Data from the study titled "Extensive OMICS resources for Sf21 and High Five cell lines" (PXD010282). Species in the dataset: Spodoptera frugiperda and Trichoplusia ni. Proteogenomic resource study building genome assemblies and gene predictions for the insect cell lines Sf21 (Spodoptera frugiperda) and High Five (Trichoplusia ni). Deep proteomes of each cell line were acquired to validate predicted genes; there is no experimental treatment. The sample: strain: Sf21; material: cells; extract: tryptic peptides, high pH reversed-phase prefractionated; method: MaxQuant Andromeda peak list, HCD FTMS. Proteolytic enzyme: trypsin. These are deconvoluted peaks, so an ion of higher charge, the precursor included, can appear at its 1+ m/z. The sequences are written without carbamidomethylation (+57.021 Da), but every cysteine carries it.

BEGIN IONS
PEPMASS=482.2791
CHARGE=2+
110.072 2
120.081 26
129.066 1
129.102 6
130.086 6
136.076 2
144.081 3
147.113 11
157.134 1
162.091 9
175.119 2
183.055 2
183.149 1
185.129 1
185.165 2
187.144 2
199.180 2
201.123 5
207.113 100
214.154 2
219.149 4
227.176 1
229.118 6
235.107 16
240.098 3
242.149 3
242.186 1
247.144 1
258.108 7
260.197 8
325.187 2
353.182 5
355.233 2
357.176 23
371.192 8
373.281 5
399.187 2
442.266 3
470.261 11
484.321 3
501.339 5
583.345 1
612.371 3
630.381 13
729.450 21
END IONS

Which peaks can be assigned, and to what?
mz,ion
147.113,y1 +K
260.197,y2 +I
373.281,y3 +L
501.339,y4 +Q
630.381,y5 +E
729.450,y6 +V
235.107,b2 +SF
129.102,y1-H2O
130.086,y1-NH3
242.186,y2-H2O
612.371,y5-H2O
207.113,a2
199.180,int(LI-CO)
201.123,int(VE-CO)
214.154,int(QL-CO)
219.149,int(FV-CO)
227.176,int(LI)
229.118,int(VE)
240.098,int(EQ-H2O)
242.149,int(QL)
247.144,int(FV)
258.108,int(EQ)
353.182,int(EQL-H2O)
355.233,int(QLI)
357.176,int(VEQ)
371.192,int(EQL)
470.261,int(VEQL)
120.081,immonium F

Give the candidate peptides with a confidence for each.
SFVEQLIK
Probability: 99%

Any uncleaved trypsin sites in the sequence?
It has none.

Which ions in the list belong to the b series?
b2.